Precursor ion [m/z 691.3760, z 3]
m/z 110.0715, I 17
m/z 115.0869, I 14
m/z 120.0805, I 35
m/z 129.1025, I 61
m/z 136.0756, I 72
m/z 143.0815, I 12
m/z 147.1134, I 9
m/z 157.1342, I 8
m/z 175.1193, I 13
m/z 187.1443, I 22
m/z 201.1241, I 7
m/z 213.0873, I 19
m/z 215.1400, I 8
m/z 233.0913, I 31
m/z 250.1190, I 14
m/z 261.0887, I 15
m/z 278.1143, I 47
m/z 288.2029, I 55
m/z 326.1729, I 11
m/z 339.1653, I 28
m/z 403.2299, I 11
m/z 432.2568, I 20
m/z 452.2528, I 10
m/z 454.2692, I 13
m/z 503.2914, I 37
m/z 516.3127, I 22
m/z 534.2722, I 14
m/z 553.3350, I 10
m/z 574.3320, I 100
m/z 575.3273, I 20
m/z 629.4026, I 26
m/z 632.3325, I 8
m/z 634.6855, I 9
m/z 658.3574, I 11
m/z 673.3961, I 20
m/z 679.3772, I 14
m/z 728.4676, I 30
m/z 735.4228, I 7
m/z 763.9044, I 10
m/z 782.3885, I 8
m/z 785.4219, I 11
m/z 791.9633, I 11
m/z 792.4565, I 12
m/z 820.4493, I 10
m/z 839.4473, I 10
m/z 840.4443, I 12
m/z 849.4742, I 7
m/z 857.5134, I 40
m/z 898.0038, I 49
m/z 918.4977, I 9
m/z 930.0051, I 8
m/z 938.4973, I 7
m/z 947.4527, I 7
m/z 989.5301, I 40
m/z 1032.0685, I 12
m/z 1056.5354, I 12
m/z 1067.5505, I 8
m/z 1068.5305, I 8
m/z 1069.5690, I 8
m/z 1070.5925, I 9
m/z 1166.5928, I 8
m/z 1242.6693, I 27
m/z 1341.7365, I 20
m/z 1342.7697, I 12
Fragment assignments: 175.1193 y1, 288.2029 y2, 403.2299 y3, 516.3127 y4, 629.4026 y5, 728.4676 y6, 857.5134 y7, 1242.6693 y11, 1341.7365 y12, 735.4228 y13^2, 791.9633 y14^2, 849.4742 y15^2, 898.0038 y16^2, 278.1143 b2, 261.0887 b2-NH3, 250.1190 a2, 326.1729 internal-PDL, 454.2692 internal-PDLK, 553.3350 internal-PDLKV, 136.0756 Y immonium
Putative IDs:
- YNPDLKVGDNVEVLIDIR, 99%
Mods: none | Elemental formula: C92H150N24O30 | Calculated monoisotopic mass: 2071.0950 Da | Error: +5.4 ppm | Intensity explained: 40% | Bond coverage: 13 of 17 | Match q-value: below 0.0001 | Organism: Cellulophaga lytica | Neutral mass: 2071.106 Da

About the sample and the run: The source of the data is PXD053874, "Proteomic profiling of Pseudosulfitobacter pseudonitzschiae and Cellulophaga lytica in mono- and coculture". Organisms in this study: Cellulophaga lytica and Pseudosulfitobacter pseudonitzschiae. Sample conditions: material: cells from agar colonies; medium: RMAR agar (1.2% agar). The protease used was trypsin. Mass spectrometer Orbitrap Exploris 480, fragmentation HCD.